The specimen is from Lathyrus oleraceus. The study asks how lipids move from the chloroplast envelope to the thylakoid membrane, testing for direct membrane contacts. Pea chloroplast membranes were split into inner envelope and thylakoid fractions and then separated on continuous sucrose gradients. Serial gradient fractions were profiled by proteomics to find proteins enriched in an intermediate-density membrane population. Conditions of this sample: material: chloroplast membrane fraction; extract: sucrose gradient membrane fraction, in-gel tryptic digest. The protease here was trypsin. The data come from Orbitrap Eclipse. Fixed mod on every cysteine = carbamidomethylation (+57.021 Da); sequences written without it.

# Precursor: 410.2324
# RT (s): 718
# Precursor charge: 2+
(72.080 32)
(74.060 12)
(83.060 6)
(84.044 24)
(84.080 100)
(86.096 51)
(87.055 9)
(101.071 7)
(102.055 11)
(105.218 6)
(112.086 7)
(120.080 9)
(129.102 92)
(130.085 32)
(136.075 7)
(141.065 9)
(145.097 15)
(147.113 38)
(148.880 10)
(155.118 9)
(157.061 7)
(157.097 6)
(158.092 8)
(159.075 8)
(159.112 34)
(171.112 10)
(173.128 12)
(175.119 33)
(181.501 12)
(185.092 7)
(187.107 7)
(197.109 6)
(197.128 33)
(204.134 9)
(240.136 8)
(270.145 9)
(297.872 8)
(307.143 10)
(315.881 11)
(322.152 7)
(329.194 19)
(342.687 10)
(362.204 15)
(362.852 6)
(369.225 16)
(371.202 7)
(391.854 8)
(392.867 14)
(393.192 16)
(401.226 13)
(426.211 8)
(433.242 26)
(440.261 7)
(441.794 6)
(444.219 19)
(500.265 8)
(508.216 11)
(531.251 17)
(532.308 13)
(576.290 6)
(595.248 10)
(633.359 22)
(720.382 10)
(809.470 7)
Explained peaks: imm(V) = 72.08, imm(T) = 74.06, imm(K-NH3) = 84.08, y1-H2O = 129.10, y1-NH3 = 130.09, y1 = 147.11, a2 = 159.11, b2 = 187.11, y2 = 204.13, b3-H2O = 270.15, y4 = 362.20, p-H2O^2+ = 401.23, y5 = 433.24, y6 = 532.31, y7 = 633.36, y8 = 720.38
Putative peptide: VSTVAGTGK (0.99)
Monoisotopic mass: 818.4498 Da | Intensity explained: 45% | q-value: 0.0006 | Protein match: Protein SUPPRESSOR OF QUENCHING 1 (KIW84_030628, A0A9D4XT53) | Organism: Pisum sativum | Precursor neutral mass: 818.450 Da